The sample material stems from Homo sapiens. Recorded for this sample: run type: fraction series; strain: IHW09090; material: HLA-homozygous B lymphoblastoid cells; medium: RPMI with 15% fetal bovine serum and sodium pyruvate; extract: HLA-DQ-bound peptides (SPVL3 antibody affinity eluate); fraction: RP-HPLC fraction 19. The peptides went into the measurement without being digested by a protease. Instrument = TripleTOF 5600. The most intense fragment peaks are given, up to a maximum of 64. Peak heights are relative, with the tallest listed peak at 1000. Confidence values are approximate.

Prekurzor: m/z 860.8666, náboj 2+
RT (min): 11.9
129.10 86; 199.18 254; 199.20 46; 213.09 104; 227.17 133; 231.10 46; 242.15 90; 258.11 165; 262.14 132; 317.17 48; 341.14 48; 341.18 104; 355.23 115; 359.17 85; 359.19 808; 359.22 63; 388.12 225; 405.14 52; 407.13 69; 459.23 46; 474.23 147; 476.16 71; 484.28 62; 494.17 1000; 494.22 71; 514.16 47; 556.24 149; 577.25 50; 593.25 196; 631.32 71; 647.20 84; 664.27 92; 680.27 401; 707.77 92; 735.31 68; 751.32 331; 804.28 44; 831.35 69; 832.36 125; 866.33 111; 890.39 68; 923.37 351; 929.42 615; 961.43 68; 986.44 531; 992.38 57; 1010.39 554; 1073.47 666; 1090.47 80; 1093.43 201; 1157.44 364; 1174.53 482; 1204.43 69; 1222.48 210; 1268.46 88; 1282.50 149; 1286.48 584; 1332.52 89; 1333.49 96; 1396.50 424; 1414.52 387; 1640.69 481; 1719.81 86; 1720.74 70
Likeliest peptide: GTSDWTSGPPASCPSDR [0.99]
Formula: C70H105N21O28S | Calculated mass: 1719.7159 Da | Error: +1.6 ppm | Intensity explained: 22% | Cleavages seen: 9 of 16 | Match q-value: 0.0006 | Organism: Homo sapiens | Observed mass: 1719.719 Da
Annotated peaks:
  359.17 y3-H2O
  474.23 y4
  577.25 y5
  664.27 y6
  735.31 b7
  832.36 y8
  929.42 y9
  986.44 b10
  1073.47 y11
  1174.53 y12